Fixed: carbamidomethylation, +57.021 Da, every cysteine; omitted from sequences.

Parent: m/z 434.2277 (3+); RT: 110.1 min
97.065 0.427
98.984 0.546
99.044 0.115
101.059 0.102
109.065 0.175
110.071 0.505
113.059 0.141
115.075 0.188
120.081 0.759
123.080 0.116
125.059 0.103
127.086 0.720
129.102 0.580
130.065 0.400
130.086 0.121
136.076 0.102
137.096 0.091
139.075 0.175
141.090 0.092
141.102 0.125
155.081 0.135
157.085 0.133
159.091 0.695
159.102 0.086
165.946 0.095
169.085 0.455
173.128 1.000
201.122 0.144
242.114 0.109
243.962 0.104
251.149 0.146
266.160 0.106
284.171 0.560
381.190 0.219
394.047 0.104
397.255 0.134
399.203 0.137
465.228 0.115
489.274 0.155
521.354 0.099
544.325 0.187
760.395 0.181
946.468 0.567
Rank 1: GPSIWDTFLHK - very high
Mods: none | Chemical formula: C62H89N15O16 | Monoisotopic mass: 1299.6612 Da | Error: +0.1 ppm | Explained intensity: 60% | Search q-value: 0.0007 | Protein: beta-glucosidase (MEDL_24488, A0A8S3RP85) | Taxon: Mytilus edulis | Order taken from the database: G1-P2, D6-T7, H10-K11
Identified fragments:
97.065 0.427 unassigned
98.984 0.546 unassigned
99.044 0.115 unassigned
101.059 0.102 unassigned
109.065 0.175 unassigned
110.071 0.505 Imm-H
113.059 0.141 unassigned
115.075 0.188 unassigned
120.081 0.759 Imm-F
123.080 0.116 unassigned
125.059 0.103 unassigned
127.086 0.720 a2
129.102 0.580 y1-18
130.065 0.400 unassigned
130.086 0.121 y1-17
136.076 0.102 unassigned
137.096 0.091 unassigned
139.075 0.175 unassigned
141.090 0.092 unassigned
141.102 0.125 unassigned
155.081 0.135 b2
157.085 0.133 unassigned
159.091 0.695 Imm-W
159.102 0.086 unassigned
165.946 0.095 unassigned
169.085 0.455 unassigned
173.128 1.000 int(SI-28)
201.122 0.144 int(SI)
242.114 0.109 b3
243.962 0.104 unassigned
251.149 0.146 int(LH)
266.160 0.106 y2-18
284.171 0.560 y2
381.190 0.219 unassigned
394.047 0.104 unassigned
397.255 0.134 y3
399.203 0.137 unassigned
465.228 0.115 y7-17(2+)
489.274 0.155 unassigned
521.354 0.099 unassigned
544.325 0.187 y4
760.395 0.181 y6
946.468 0.567 y7

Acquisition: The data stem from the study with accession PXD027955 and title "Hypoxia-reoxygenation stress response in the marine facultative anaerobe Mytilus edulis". Sample species: Mytilus edulis. Experimental condition: material: digestive gland mitochondria; extract: phosphoprotein enrichment; treatment: hypoxia-reoxygenation (10 min anoxia, 15 min reoxygenation). Protein digestion was performed with trypsin. The instrument in this experiment was Q Exactive.